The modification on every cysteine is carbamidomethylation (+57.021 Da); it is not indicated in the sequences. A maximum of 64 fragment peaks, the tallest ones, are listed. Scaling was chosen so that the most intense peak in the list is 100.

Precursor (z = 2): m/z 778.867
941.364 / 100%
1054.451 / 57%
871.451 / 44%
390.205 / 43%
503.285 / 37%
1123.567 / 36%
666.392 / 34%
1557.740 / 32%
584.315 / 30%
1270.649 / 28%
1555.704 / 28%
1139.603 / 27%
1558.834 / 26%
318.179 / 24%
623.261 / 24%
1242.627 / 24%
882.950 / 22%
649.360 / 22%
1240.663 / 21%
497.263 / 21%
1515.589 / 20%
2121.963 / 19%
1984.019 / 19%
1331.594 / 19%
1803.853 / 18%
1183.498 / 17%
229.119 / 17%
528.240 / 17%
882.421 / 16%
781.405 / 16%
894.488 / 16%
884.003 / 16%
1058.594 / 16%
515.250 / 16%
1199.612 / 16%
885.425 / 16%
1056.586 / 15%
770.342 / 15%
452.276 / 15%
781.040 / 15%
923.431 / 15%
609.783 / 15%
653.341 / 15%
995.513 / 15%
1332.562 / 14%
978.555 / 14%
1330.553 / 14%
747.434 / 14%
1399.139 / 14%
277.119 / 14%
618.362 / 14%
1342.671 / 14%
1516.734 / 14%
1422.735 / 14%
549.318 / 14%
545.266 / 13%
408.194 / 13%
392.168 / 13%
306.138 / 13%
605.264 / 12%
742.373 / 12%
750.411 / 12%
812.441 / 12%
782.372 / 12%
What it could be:
1. LIFELYCDACPR | 90%
Calculated mass: 1555.7163 Da
Intensity explained: 18%
Backbone bonds with an ion: 4 of 11
Protein match: Probable inactive peptidyl-prolyl cis-trans isomerase-like 6 (Ppil6, Q9D6D8)
Protein positions: 160-171
Organism: Mus musculus
Measured neutral mass: 1555.719 Da
Residues whose order the peaks leave open: Y6-R12
Identified fragments:
- 503.285: b4
- 770.342: prec-NH3++
- 941.364: y7
- 1054.451: y8
- 1183.498: y9
- 1330.553: y10

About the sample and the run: Organism: Mus musculus. Enzymatic digestion was performed using trypsin. The instrument was timsTOF Pro. Where isotope peaks gave a fragment's charge, it was converted to its singly charged m/z.